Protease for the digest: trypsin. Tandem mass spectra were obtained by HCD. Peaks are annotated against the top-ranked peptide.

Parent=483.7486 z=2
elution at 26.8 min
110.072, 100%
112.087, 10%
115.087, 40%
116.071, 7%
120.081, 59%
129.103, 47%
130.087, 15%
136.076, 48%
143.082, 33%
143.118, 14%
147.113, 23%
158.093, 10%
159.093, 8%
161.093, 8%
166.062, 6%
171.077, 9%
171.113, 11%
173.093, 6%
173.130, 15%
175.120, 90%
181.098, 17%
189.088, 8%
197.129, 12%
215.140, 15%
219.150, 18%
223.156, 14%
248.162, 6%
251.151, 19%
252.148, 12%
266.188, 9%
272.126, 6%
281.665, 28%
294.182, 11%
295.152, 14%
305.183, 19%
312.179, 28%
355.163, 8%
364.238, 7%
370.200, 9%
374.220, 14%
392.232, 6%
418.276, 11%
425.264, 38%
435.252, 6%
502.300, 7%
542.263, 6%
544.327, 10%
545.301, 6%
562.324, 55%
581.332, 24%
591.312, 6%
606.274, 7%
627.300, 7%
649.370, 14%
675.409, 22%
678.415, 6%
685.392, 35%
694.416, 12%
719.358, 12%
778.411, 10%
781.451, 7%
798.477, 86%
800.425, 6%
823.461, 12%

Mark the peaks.
175.120 = y1 +R | 502.300 = y4 +EVV | 649.370 = y5 +F | 778.411 = y6 +E | 189.088 = b2 +TS | 158.093 = y1-NH3 | 171.077 = b2-H2O | 161.093 = a2 | 112.087 = R-NH3 immonium | 120.081 = F immonium

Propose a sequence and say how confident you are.
- TSEFEVVR | 0.99

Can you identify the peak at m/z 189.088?
Peak at m/z 189.088, assigned b2: the first 2 residues (TS), charge 1+.

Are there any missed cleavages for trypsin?
No, none.